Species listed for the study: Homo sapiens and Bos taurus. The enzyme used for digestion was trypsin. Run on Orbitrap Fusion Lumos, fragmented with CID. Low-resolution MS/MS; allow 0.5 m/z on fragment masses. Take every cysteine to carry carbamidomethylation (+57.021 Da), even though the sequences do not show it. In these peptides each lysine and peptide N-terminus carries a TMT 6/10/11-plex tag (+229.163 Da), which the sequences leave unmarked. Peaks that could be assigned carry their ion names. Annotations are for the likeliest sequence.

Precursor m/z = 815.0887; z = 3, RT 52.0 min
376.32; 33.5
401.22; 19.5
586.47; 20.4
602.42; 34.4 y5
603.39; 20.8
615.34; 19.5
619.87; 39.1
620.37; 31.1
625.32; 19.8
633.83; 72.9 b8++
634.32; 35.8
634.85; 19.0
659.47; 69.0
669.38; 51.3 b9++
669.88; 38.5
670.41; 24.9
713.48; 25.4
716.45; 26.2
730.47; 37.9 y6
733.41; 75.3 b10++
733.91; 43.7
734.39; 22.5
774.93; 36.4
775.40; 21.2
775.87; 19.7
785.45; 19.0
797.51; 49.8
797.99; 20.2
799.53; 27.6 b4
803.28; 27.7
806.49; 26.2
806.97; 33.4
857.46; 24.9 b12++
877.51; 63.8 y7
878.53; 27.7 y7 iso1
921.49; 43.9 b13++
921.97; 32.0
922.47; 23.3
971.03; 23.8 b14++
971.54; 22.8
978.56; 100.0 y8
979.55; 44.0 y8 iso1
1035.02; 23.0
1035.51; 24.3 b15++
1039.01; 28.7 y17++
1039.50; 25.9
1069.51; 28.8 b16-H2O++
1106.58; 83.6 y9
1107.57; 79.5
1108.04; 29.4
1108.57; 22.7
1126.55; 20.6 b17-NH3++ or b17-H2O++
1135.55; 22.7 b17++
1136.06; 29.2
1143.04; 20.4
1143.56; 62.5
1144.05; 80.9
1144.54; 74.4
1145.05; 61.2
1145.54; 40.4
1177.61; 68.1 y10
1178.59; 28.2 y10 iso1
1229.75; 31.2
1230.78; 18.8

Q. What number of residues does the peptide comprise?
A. 18 residues.

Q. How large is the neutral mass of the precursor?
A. The value is 2442.244 Da, the product of (m/z − 1.00728) and 3.

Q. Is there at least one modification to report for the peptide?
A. Nope.

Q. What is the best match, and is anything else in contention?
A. HFREWGSHAQTFQVQSIR (almost certain)

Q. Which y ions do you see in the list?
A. y5, y6, y7, y8, y9, y10 and y17.

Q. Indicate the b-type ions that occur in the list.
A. b4, b8, b9, b10, b12, b13, b14, b15 and b17.